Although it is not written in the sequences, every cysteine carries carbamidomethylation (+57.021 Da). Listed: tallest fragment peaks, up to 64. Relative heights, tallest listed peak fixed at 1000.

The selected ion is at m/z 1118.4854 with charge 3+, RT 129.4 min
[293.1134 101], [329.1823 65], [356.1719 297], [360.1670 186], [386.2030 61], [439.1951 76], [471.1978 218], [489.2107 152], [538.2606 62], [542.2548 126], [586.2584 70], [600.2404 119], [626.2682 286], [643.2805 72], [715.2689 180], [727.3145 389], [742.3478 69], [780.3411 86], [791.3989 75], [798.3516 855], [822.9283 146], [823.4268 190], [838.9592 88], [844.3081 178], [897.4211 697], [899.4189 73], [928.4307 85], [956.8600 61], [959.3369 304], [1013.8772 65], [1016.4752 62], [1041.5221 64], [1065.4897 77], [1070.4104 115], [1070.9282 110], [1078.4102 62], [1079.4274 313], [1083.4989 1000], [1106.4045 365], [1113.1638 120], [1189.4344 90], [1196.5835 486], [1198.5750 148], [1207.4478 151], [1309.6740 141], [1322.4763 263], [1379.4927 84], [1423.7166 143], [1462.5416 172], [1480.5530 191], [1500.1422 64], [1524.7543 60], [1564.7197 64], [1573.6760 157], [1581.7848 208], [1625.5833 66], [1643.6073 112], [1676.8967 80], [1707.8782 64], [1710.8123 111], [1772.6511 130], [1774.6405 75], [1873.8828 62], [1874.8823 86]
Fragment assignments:
  360.1670 y3
  489.2107 y4
  626.2682 y5
  727.3145 y6
  798.3516 y7
  897.4211 y8
  1083.4989 y9
  542.2548 y9^2
  1196.5835 y10
  1309.6740 y11
  1423.7166 y12
  1524.7543 y13
  1581.7848 y14
  791.3989 y14^2
  1710.8123 y15
  1873.8828 y16
  1016.4752 y18^2
  356.1719 b3
  471.1978 b4
  600.2404 b5
  715.2689 b6
  844.3081 b7
  959.3369 b8
  1106.4045 b9
  1207.4478 b10
  1322.4763 b11
  1379.4927 b12
  1480.5530 b13
  1643.6073 b14
  1772.6511 b15
  1079.4274 b19^2
  780.3411 y7-18
  1065.4897 y9-18
  928.4307 y16-18^2
  1189.4344 b10-18
  1462.5416 b13-18
  1625.5833 b14-18
  956.8600 b17-18^2
  1013.8772 b18-18^2
  1070.4104 b19-18^2
  1070.9282 b19-17^2
  1078.4102 a9
  293.1134 int YE
  329.1823 int TNL
  386.2030 int GTNL
  439.1951 int ATHE
  1874.8823 y16 iso1
Call: AHFDEDEDFTDGTYEGTNLLWVATHEFGH - near certain
Mods: none
Formula: C150H201N37O52
Calculated mass: 3352.4221 Da
Precursor mass error: +3.6 ppm
Share of listed intensity explained: 85%
Bonds covered: 24 of 28
Taxon: Nematostella vectensis
Termini: one end was not made by the enzyme
Order taken from the database: A1-F3, F27-H29

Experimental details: The sample was prepared from Nematostella vectensis. Proteins were cut into peptides with trypsin. The mass spectrometer used was Q Exactive, with HCD as the fragmentation method.